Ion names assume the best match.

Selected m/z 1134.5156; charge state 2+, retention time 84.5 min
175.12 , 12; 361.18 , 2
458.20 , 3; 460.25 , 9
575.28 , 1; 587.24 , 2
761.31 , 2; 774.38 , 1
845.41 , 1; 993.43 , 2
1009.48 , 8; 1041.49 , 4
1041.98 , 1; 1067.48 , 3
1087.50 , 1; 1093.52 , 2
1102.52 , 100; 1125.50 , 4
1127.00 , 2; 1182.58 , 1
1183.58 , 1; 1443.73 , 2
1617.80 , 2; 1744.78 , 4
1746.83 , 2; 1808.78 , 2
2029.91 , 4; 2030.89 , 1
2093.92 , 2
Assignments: 175.12 -> y1+ +R | 361.18 -> y3+ +AD | 460.25 -> y4+ +V | 575.28 -> y5+ +D | 774.38 -> y7+ +AQ | 845.41 -> y8+ +A | 1041.49 -> y19++ | 458.20 -> b4+ | 587.24 -> b5+ +E | 761.31 -> b7+ +SS | 1808.78 -> b17+ | 2093.92 -> b20+ +VAD | 1443.73 -> y14-CH4SO+ | 1746.83 -> y17-CH4SO+ | 1009.48 -> y19-CH4SO++ | 1744.78 -> b17-CH4SO+ | 2029.91 -> b20-CH4SO+ | 1102.52 -> parent-CH4SO++ | 1125.50 -> parent-H2O++
Peptide call: ADRDESSPYAAM[Oxidation]LAAQDVADR
Conf.: high, 99%
Competing matches: none close
Modifications: oxidation on M12; Theoretical neutral mass: 2267.0124 Da; Explained intensity: 90%; Backbone bonds with an ion: 10 of 20; Organism: Caenorhabditis elegans; Measured neutral mass: 2267.017 Da; Residues the ladder does not order: A1-D2, R3-D4, P8-L13, A15-Q16, A19-D20

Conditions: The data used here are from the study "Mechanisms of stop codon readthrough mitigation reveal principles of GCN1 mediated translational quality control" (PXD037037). Species listed for the study: Caenorhabditis elegans and Homo sapiens. Cleaved with trypsin. Peptides were fragmented with HCD and the spectra were recorded on Q Exactive HF.